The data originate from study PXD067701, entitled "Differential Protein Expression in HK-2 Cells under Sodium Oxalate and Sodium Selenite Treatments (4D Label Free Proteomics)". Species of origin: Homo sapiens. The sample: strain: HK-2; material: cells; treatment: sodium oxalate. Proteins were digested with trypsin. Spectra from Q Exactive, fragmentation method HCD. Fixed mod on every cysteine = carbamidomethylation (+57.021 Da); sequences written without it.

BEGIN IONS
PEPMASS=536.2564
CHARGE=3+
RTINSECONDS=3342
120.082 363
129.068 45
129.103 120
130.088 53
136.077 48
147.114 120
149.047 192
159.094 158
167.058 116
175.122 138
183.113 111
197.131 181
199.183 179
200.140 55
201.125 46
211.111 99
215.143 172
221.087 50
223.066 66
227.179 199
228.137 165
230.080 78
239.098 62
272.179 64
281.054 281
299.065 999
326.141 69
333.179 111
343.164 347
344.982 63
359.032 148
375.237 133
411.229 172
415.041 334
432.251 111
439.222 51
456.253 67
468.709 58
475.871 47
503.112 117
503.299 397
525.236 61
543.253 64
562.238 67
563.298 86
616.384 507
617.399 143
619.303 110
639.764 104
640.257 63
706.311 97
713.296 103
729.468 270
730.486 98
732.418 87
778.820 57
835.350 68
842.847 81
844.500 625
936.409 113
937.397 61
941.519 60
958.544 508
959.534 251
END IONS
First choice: EIEWITEYACHR [leaning, 70%]
Precursor neutral mass: 1605.747 Da
Matched peaks: 215.143: a2, 159.094: immonium W, 175.122: y1, 936.409: y7, 706.311: y5, 835.350: y6, 543.253: y4, 525.236: y8(2+), 468.709: y7(2+), 136.077: immonium Y